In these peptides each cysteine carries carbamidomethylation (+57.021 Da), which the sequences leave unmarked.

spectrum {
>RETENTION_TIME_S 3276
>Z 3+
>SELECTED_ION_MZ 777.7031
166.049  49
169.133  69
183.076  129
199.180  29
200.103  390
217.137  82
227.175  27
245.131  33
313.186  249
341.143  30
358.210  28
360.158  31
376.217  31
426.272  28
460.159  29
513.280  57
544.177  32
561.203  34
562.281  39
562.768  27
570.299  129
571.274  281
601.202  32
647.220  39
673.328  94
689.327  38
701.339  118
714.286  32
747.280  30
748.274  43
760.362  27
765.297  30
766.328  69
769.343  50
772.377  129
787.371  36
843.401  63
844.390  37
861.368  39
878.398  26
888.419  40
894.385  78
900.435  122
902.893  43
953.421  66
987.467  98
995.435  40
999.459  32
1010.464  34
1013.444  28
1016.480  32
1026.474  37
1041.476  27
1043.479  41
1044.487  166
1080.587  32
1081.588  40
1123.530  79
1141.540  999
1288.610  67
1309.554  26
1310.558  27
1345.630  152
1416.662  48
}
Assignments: y3 +QTK 376.217 | y4 +H 513.280 | y5 +G 570.299 | y6 +M 701.339 | y7 +A 772.377 | y9 +GA 900.435 | y10 +S 987.467 | y11 +G 1044.487 | y12 +P 1141.540 | y12^2 571.274 | y13 +F 1288.610 | y14 +G 1345.630 | y15 +A 1416.662 | y19^2 902.893 | y20^2 +T 953.421 | b2 +AQ 200.103 | b3 +L 313.186 | b4 +L 426.272 | y3-H2O 358.210 | y12-H2O 1123.530 | y19-NH3^2 894.385 | b2-NH3 183.076 | b11-NH3 1026.474 | internal LL-CO 199.180 | internal LL 227.175
Leading candidate: AQLLTGCGNAGFPGSGAAMGHQTK [secure, 99%]
Modified residues: only the fixed ones | Elemental formula: C97H155N31O32S2 | Calculated mass: 2330.0896 Da | Mass error: -0.9 ppm | Intensity explained: 70% | Bonds covered: 16 of 23 | Source protein: Exo-1,4-beta glucosidase (PBR_0352, D8DY03) | Observed mass: 2330.087 Da

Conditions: Organism of origin: Segatella baroniae B14. Enzyme: trypsin. For these measurements the instrument was Q Exactive HF and fragmentation was done by HCD.